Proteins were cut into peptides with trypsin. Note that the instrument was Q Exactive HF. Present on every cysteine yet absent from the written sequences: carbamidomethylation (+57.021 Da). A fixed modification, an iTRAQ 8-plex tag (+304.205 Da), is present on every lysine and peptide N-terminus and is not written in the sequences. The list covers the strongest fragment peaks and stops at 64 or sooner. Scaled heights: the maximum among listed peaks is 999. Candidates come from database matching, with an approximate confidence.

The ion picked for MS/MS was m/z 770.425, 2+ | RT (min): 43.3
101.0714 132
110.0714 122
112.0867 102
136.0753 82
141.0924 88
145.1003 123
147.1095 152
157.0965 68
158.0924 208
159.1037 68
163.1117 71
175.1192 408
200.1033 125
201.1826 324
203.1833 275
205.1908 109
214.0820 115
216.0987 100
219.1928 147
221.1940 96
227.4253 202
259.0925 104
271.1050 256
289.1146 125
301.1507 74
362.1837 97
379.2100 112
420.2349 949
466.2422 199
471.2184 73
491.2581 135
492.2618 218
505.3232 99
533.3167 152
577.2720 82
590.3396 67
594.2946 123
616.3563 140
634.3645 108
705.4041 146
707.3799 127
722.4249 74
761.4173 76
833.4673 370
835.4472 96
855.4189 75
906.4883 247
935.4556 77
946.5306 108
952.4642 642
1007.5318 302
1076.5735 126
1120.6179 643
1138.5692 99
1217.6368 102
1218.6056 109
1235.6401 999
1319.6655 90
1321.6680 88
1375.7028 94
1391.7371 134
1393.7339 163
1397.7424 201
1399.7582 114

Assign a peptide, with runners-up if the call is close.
{"DLTAQIQSFGR": "confident, 99%"}

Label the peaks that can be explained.
y1 at 175.1192; y3 at 379.2100; y4 at 466.2422; y5 at 594.2946; y6 at 707.3799; y7 at 835.4472; y8 at 906.4883; y9 at 1007.5318; y10 at 1120.6179; b1 at 420.2349; b2 at 533.3167; b3 at 634.3645; b4 at 705.4041; b5 at 833.4673; y1-NH3 at 158.0924; y3-NH3 at 362.1837; y5-NH3 at 577.2720; b3-H2O at 616.3563; a2 at 505.3232; p-H2O 2+ at 761.4173; int. AQ at 200.1033; int. QS at 216.0987; int. TAQ at 301.1507; imm Q at 101.0714; imm R-NH3 at 112.0867

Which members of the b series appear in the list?
b1, b2, b3, b4 and b5.

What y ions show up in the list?
y1, y3, y4, y5, y6, y7, y8, y9 and y10.

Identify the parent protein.
Golgin B1 (GOLGB1, A0A452GBN0), residues 2723 to 2733; it is shared, with other genes numbering 2.

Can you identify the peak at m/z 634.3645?
For m/z 634.3645, the assignment is b3: the first 3 residues (DLT), charge 1+.